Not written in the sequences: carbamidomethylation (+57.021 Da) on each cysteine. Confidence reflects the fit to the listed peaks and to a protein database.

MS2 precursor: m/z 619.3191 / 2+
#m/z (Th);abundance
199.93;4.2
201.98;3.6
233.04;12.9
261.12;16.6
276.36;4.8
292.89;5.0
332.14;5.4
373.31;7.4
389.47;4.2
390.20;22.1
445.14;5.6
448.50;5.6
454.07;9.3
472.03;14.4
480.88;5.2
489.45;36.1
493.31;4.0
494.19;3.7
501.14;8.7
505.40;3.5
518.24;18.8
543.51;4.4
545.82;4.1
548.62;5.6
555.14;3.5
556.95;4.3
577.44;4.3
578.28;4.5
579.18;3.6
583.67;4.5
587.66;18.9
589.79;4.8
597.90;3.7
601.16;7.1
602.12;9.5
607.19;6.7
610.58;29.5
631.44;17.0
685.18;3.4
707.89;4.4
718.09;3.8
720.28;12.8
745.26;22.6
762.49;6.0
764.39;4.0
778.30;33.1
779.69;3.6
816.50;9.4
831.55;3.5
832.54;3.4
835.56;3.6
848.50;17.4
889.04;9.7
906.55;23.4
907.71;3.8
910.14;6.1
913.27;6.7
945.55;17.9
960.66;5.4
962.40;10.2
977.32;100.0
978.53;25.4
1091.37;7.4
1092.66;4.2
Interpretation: FIAQM[Oxidation]LQNEK, probability 0.99
Molecular formula: C54H88N14O17S; Backbone bonds with an ion: 9 of 9; Taxon: Anaerotignum neopropionicum
Identified fragments: a2 = 233.04, b2 = 261.12, b3 = 332.14, y3 = 390.20, y7 2+ = 454.07, y8 2+ = 489.45, y4-NH3 = 501.14, y4 = 518.24, y9 2+ = 545.82, b5 = 607.19, precursor-H2O 2+ = 610.58, y5 = 631.44, b6 = 720.28, y6 = 778.30, b7 = 848.50, y7 = 906.55, y7 isotope = 907.71, b8-NH3 = 945.55, b8 = 962.40, y8 = 977.32, b9 = 1091.37

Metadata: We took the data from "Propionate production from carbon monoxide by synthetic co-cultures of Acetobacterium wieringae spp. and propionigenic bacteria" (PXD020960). Organisms in this study: Acetobacterium wieringae and Anaerotignum neopropionicum DSM 3847. The sample was digested using trypsin. Recorded with CID fragmentation (instrument: LTQ Orbitrap). Fragments were measured at unit resolution, so match them within 0.5 m/z.